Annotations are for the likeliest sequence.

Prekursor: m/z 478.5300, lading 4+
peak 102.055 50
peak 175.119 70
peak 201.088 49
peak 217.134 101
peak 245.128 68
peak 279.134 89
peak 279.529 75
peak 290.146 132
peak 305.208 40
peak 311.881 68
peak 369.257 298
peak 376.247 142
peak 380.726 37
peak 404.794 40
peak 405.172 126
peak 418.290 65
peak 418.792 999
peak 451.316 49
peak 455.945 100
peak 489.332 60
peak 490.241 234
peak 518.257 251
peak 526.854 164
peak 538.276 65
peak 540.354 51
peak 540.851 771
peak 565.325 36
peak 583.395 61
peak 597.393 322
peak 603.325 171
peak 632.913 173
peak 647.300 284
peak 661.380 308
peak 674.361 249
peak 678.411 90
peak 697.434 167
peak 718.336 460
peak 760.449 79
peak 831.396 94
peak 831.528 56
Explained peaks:
mz,ion
175.12,y1 +R
290.15,y2 +D
405.17,y3 +D
518.26,y4 +L
647.30,y5 +E
718.34,y6 +A
538.28,y9²⁺ +PFL
369.26,b1²⁺ +[+304.2054]-K[+304.2054]
418.79,b2²⁺ +V
540.85,b4²⁺ +PF
597.39,b5²⁺ +L
632.91,b6²⁺ +A
697.43,b7²⁺ +E
201.09,internal AE
217.13,internal PF-CO
245.13,internal PF
102.06,imm(E)
Candidates: {"[+304.2054]-K[+304.2054]VPFLAELDDR": "fairly confident, 90%"}
Mods: an iTRAQ 8-plex tag on the N-terminus and an iTRAQ 8-plex tag on K1
Molecular formula: C73[13C]14H143N21[15N]2O24
Error: -9.3 ppm
Cleavages seen: 9 of 10
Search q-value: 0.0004
From protein: cGMP-dependent protein kinase (PHATRDRAFT_3120, B7FQ87)
Position in protein: 133-143
Protein's organism: Phaeodactylum tricornutum

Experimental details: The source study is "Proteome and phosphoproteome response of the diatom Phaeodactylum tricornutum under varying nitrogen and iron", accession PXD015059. Organism(s): Phaeodactylum tricornutum. Sample details: material: cells. Proteins were cut into peptides with trypsin. Instrument used: LTQ Orbitrap Velos.